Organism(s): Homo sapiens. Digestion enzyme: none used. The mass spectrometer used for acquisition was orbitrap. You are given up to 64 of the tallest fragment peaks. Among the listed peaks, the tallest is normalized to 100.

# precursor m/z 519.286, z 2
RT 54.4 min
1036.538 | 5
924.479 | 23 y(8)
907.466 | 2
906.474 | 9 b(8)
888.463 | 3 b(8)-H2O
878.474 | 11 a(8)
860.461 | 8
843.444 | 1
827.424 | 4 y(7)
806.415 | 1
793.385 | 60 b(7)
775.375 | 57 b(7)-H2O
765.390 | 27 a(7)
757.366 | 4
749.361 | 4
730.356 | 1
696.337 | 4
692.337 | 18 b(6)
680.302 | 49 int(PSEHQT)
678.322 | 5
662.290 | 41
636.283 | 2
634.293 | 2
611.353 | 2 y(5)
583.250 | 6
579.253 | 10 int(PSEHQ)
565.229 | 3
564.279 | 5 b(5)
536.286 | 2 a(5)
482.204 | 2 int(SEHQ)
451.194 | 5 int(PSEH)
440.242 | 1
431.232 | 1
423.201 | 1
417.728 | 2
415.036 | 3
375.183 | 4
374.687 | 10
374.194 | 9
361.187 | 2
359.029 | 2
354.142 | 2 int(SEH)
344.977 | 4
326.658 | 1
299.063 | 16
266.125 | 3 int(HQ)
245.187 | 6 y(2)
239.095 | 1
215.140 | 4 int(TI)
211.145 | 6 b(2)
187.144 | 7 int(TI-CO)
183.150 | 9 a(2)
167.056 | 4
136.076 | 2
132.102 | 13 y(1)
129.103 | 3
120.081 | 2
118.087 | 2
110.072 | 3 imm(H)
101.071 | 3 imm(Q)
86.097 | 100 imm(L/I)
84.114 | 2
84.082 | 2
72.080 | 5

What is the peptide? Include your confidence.
LPSEHQTIL (0.99)

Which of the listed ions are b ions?
b2, b5, b6, b7 and b8.